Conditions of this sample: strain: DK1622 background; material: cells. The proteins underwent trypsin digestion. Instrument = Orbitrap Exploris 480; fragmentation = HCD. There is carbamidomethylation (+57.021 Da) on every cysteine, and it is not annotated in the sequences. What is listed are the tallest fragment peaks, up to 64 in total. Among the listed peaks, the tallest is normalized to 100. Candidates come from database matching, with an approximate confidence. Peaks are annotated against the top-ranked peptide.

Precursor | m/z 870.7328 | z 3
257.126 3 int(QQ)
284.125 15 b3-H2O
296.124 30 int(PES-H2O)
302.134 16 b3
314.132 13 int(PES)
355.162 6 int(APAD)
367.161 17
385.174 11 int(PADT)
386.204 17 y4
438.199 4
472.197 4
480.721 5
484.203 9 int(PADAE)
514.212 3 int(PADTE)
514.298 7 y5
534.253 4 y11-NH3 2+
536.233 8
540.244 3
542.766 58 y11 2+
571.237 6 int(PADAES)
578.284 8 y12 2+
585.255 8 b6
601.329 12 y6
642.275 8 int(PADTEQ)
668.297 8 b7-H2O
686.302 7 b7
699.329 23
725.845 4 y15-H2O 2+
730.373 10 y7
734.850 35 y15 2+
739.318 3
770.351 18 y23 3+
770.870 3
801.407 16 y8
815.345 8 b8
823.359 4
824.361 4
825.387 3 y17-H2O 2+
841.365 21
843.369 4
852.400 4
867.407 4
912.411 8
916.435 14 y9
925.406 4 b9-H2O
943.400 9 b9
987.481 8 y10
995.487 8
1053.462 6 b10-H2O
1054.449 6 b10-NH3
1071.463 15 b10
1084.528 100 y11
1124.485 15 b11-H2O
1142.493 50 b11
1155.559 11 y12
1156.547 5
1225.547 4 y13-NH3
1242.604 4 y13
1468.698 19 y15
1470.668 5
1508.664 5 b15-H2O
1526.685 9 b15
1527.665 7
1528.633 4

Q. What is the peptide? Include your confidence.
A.
* TEAPADTEQQAPESAPADAESKPAQA (99%)